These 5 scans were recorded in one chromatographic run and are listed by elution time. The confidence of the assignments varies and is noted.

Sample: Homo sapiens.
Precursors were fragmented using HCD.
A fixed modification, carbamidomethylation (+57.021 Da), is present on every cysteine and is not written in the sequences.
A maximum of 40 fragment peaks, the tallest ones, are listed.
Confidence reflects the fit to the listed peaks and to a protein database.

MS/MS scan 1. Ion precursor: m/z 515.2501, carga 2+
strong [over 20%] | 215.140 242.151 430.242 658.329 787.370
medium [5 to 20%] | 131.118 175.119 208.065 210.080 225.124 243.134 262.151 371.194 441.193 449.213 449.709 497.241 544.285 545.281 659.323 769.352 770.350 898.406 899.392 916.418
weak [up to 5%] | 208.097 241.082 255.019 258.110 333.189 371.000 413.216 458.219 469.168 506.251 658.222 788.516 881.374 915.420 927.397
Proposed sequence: LQENNPASR via the M+1 peak 85% or other 15%
Molecular formula: C41H69N15O16 | Matched intensity: 68%
Explained peaks: 175.119 = y(1) +R | 262.151 = y(2) +S | 333.189 = y(3) +A | 430.242 = y(4) +P | 544.285 = y(5) +N | 658.329 = y(6) +N | 787.370 = y(7) +E | 458.219 = y(8)^2 +Q | 242.151 = b(2) +LQ | 371.194 = b(3) +E | 413.216 = y(4)-NH3 | 770.350 = y(7)-NH3 | 898.406 = y(8)-NH3 | 449.213 = y(8)-H2O^2 | 449.709 = y(8)-NH3^2 | 225.124 = b(2)-NH3 | 506.251 = precursor-NH3^2 | 258.110 = int. QE

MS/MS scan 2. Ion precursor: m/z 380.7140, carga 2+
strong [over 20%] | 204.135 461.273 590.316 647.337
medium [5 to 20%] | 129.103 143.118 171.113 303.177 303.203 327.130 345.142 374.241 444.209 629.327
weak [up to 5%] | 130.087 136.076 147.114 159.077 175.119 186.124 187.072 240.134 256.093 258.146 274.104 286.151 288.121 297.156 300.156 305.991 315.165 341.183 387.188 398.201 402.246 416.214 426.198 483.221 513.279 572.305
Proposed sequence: LGESAVGK 99%
Molecular formula: C32H57N9O12 | Error: +1.0 ppm | Matched intensity: 84%
Explained peaks: 147.114 = y(1) +K | 204.135 = y(2) +G | 303.203 = y(3) +V | 374.241 = y(4) +A | 461.273 = y(5) +S | 590.316 = y(6) +E | 647.337 = y(7) +G | 171.113 = b(2) +LG | 300.156 = b(3) +E | 387.188 = b(4) +S | 129.103 = y(1)-H2O | 130.087 = y(1)-NH3 | 186.124 = y(2)-H2O | 572.305 = y(6)-H2O | 629.327 = y(7)-H2O | 315.165 = y(7)-H2O^2 | 143.118 = a(2) | 159.077 = int. SA | 187.072 = int. GE | 240.134 = int. SAV-H2O | 256.093 = int. GES-H2O | 258.146 = int. SAV | 274.104 = int. GES | 288.121 = int. ESA | 345.142 = int. GESA

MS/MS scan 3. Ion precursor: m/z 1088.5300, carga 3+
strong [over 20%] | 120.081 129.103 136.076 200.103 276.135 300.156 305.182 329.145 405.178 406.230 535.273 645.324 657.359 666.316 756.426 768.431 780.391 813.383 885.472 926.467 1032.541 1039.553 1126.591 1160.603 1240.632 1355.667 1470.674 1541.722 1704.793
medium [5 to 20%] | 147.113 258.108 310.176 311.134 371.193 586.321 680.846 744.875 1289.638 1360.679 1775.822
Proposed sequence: LAN[+0.9840]KRAVDFQEAQSYADDNSLLFMETSAK 55% or LANKRAVDFQ[+0.9840]EAQSYADDNSLLFMETSAK 15% or LANKRAVDFQEAQ[+0.9840]SYADDNSLLFMETSAK 10% or LANKRAVDFQEAQSYADDNSLLFMETSAK via the M+1 peak 10%
Explained peaks (best match): 147.113 = y(1) +K | 305.182 = y(3) +SA | 406.230 = y(4) +T | 535.273 = y(5) +E | 666.316 = y(6) +M | 813.383 = y(7) +F | 926.467 = y(8) +L | 1039.553 = y(9) +L | 1126.591 = y(10) +S | 1240.632 = y(11) +N | 1355.667 = y(12) +D | 1470.674 = y(13) +D | 1541.722 = y(14) +A | 1704.793 = y(15) +Y | 300.156 = b(3) +LAN[+0.9840] | 780.391 = b(14)^2 | 129.103 = y(1)-H2O | 200.103 = int. AQ | 258.108 = int. QE | 276.135 = int. FQ | 311.134 = int. QEA-H2O | 329.145 = int. QEA | 405.178 = int. FQE | 120.081 = immonium F | 136.076 = immonium Y

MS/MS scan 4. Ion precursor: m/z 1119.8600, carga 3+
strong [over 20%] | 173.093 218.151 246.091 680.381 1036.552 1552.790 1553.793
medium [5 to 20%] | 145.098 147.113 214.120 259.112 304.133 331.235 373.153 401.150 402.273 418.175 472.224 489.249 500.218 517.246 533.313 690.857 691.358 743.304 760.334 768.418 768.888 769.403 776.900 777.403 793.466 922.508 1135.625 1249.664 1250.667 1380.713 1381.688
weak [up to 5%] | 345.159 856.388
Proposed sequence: SYADDNSLLFM[+15.9949]ETSAKTSMNVNEIFMAIAK 85% or SYADDNSLLFMETSAKTSM[+15.9949]NVNEIFMAIAK 5%
Molecular formula: C145H229N35O50S3 | Error: -1.0 ppm | Matched intensity: 41%
Explained peaks (best match): 147.113 = y(1) +K | 218.151 = y(2) +A | 331.235 = y(3) +I | 402.273 = y(4) +A | 533.313 = y(5) +M | 680.381 = y(6) +F | 793.466 = y(7) +I | 922.508 = y(8) +E | 1036.552 = y(9) +N | 1135.625 = y(10) +V | 1249.664 = y(11) +N | 1380.713 = y(12) +M | 690.857 = y(12)^2 | 304.133 = b(3)-H2O | 345.159 = int. MNV | 691.358 = y(12)^2+i | 1250.667 = y(11)+i

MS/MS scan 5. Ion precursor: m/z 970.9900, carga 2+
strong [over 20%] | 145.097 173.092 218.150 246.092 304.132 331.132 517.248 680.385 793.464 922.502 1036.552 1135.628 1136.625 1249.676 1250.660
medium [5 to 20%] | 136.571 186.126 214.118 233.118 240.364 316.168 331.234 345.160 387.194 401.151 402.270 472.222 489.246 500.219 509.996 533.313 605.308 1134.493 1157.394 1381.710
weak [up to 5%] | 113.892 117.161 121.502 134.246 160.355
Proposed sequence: TSAKTAMN[+0.9840]VNEIFMAIAK 85% or other 15%
Molecular formula: C84H141N21O27S2 | Error: -4.8 ppm | Matched intensity: 60%
Explained peaks: 218.150 = y(2) +AK | 331.234 = y(3) +I | 402.270 = y(4) +A | 533.313 = y(5) +M | 680.385 = y(6) +F | 793.464 = y(7) +I | 922.502 = y(8) +E | 1036.552 = y(9) +N | 1135.628 = y(10) +V | 1250.660 = y(11) +N[+0.9840] | 1381.710 = y(12) +M | 145.097 = int. TA-CO | 173.092 = int. TA | 186.126 = int. VN-CO | 214.118 = int. VN | 304.132 = int. TAM | 316.168 = int. MAI